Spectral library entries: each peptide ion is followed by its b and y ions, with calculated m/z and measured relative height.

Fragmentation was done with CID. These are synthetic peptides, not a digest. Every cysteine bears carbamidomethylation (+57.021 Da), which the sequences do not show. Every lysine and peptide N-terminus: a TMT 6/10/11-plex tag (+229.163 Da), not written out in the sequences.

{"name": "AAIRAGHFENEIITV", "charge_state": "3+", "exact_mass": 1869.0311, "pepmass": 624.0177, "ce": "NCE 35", "peak_mz": [826.46, 579.79, 769.49, 551.28, 713.38, 219.13, 876.98, 574.34, 591.83, 332.22, 648.85], "abundance": [1000, 938, 562, 500, 266, 109, 94, 62, 47, 31, 16], "ann": ["b13²⁺", "y10²⁺", "b6", "y9²⁺", "b11²⁺", "y2", "b14²⁺", "y5", "b9²⁺", "y3", "b10²⁺"]}

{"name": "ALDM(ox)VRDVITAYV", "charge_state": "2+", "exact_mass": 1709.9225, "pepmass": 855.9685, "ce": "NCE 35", "peak_mz": [797.43, 715.90, 529.32, 1182.62, 680.38, 523.78, 629.85, 1258.70, 301.21, 414.29, 573.31, 676.35, 775.42, 1046.55, 1430.79], "abundance": [1000, 773, 500, 227, 182, 136, 136, 91, 45, 45, 45, 45, 45, 45, 45], "ann": ["b12²⁺", "b11²⁺", "b3", "y10", "b10²⁺", "b7²⁺", "b9²⁺", "b9", "b1", "b2", "b8²⁺", "b4", "b5", "b7", "b11"]}

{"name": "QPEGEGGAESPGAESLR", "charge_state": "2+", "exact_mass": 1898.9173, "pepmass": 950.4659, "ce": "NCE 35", "peak_mz": [1542.70, 358.23, 816.42, 1130.54, 1084.51, 1316.61, 729.39, 770.39, 1171.54, 584.32, 771.86, 1525.70, 375.24, 1073.52, 827.41, 1725.81, 884.43, 955.47, 632.34, 641.35, 1016.50, 1259.59, 1396.65, 1445.65, 1325.62, 1612.73, 455.28, 504.28, 575.31], "abundance": [1000, 400, 400, 310, 290, 290, 220, 210, 200, 170, 140, 120, 60, 60, 50, 50, 40, 40, 30, 30, 30, 30, 30, 30, 20, 20, 10, 10, 10], "ann": ["y16", "b1", "y8", "y12", "b9", "y14", "y7", "b5", "b10", "b3", "y16²⁺", "b14", "y3", "y11", "b6", "b16", "b7", "b8", "y6", "b4", "y10", "y13", "b13", "y15", "b12", "b15", "b2", "y4", "y5"]}

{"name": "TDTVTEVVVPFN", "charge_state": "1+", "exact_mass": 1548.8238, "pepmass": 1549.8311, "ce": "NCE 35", "peak_mz": [1173.66, 1074.59, 975.52, 876.45, 1417.78, 646.36, 747.41], "abundance": [1000, 420, 200, 110, 40, 20, 20], "ann": ["b9", "b8", "b7", "b6", "b11", "b4", "b5"]}